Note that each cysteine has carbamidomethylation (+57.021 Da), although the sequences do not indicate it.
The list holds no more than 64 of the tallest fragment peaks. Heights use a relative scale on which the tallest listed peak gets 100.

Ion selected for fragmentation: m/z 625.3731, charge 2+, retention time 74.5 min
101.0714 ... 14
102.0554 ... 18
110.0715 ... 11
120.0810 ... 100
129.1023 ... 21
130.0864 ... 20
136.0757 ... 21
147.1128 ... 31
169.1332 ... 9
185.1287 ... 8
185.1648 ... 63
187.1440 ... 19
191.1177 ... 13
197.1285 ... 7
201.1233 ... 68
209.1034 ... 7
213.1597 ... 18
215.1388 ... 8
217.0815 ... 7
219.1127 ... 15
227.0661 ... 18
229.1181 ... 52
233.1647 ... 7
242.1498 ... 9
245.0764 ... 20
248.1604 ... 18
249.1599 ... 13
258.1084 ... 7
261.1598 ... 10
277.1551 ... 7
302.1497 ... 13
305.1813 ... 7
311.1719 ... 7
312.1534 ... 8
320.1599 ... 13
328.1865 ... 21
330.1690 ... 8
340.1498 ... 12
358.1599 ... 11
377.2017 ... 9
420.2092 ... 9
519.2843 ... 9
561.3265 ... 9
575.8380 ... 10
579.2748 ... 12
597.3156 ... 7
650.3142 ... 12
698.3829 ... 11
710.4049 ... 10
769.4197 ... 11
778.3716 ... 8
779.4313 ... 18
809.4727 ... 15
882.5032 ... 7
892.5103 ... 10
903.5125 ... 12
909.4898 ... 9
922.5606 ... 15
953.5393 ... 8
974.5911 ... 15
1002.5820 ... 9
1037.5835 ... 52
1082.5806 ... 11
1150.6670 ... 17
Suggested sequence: VLDLVEVLVTK with a sodium ion in place of a proton (+21.982 Da) (unlocalised), probability 90%
Protein: Myb-binding protein 1A (MYBBP1A, Q9BQG0) | Residues: 828-838 | Precursor neutral mass: 1248.732 Da
Peak assignments:
129.10: y1-H2O
130.09: y1-NH3
147.11: y1
185.16: a2
213.16: b2
248.16: y2
328.19: b3
575.84: y10^2
710.40: y6
809.47: y7
903.51: b8
922.56: y8
974.59: a9
1002.58: b9
1037.58: y9
1150.67: y10

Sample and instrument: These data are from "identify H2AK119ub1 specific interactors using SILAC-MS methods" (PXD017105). Derived from Homo sapiens. Digestion enzyme: trypsin. Peptides were fragmented with HCD and the spectra were recorded on Q Exactive.